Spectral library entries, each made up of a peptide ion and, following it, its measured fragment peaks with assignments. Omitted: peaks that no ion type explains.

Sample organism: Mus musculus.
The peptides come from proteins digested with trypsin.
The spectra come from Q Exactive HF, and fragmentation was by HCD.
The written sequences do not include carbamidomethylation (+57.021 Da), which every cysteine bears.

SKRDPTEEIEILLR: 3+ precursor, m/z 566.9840
1) Mz: 175.119, rel: 659, ion: y1
2) Mz: 288.201, rel: 205, ion: y2
3) Mz: 334.177, rel: 167, ion: b6-18^2
4) Mz: 401.287, rel: 287, ion: y3
5) Mz: 463.224, rel: 168, ion: b8-18^2
6) Mz: 472.225, rel: 309, ion: b8^2
7) Mz: 487.262, rel: 306, ion: b4
8) Mz: 514.372, rel: 485, ion: y4
9) Mz: 528.770, rel: 129, ion: b9^2
10) Mz: 643.414, rel: 999, ion: y5
11) Mz: 756.503, rel: 409, ion: y6
12) Mz: 814.398, rel: 151, ion: b7
13) Mz: 885.539, rel: 228, ion: y7
14) Mz: 943.446, rel: 382, ion: b8
P(correct): 0.99

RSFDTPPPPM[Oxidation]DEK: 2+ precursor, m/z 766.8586
1) Mz: 129.102, rel: 502, ion: y1-18
2) Mz: 147.113, rel: 208, ion: y1
3) Mz: 258.145, rel: 210, ion: y2-18
4) Mz: 276.155, rel: 213, ion: y2
5) Mz: 352.674, rel: 102, ion: b6^2
6) Mz: 506.236, rel: 491, ion: b4
7) Mz: 589.277, rel: 144, ion: b5-18
8) Mz: 607.286, rel: 218, ion: b5
9) Mz: 734.859, rel: 999, ion: p-64^2
10) Mz: 757.857, rel: 196, ion: p-18^2
11) Mz: 801.390, rel: 197, ion: b7
12) Mz: 926.428, rel: 150, ion: y8
13) Mz: 1027.489, rel: 111, ion: y9
14) Mz: 1257.554, rel: 106, ion: b11
P(correct): 0.99

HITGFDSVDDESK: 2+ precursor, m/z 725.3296
1) Mz: 110.071, rel: 749, ion: immonium H
2) Mz: 120.081, rel: 64, ion: immonium F
3) Mz: 129.102, rel: 763, ion: y1-18
4) Mz: 130.086, rel: 130, ion: y1-17
5) Mz: 147.112, rel: 177, ion: y1
6) Mz: 159.077, rel: 53, ion: int TG
7) Mz: 223.155, rel: 999, ion: a2
8) Mz: 234.145, rel: 142, ion: y2
9) Mz: 251.150, rel: 728, ion: b2
10) Mz: 478.214, rel: 132, ion: y4
11) Mz: 593.241, rel: 123, ion: y5
12) Mz: 716.320, rel: 65, ion: p-18^2
13) Mz: 779.342, rel: 150, ion: y7
14) Mz: 894.363, rel: 58, ion: y8
15) Mz: 1098.463, rel: 144, ion: y10
16) Mz: 1181.491, rel: 63, ion: y11-18
17) Mz: 1199.502, rel: 669, ion: y11
18) Mz: 1216.513, rel: 65, ion: b11
19) Mz: 1312.575, rel: 98, ion: y12
P(correct): 0.99